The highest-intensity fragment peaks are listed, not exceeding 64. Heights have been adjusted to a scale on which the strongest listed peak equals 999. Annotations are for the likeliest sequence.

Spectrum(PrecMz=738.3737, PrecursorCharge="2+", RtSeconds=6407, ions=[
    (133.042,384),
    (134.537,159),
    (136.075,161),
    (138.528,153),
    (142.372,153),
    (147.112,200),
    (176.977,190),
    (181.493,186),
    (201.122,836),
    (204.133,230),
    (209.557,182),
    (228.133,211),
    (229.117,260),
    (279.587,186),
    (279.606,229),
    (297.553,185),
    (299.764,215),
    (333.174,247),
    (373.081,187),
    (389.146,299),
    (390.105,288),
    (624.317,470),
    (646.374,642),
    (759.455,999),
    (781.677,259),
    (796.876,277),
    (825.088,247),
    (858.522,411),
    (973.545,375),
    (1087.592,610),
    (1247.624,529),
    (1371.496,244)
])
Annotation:
- 133.042: C(cam) immonium
- 147.112: y1
- 201.122: a2
- 229.117: b2
- 333.174: y2
- 389.146: b3
- 390.105: int. C[Carbamidomethyl]ND
- 624.317: y10++
- 646.374: y5
- 759.455: y6
- 858.522: y7
- 973.545: y8
- 1087.592: y9
- 1247.624: y10
Interpretation: DIC[Carbamidomethyl]NDVLSLLE[Carbamidomethyl]K
Estimated confidence: 60%
Other contenders: DIC[Carbamidomethyl]NDVLSLLEK[Carbamidomethyl] 15%; none of these 25%
Precursor neutral mass: 1474.733 Da

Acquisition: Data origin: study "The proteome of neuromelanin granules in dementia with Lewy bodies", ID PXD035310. Sample source (organism): Homo sapiens. Exploratory study of the proteome of neuromelanin granules and the surrounding substantia nigra tissue, isolated by laser microdissection from post-mortem brains of dementia with Lewy bodies cases and healthy controls. Global label-free data-dependent proteomics was validated by targeted parallel reaction monitoring. Enzymatic digestion was performed using trypsin. Setup: Orbitrap Fusion Lumos, HCD.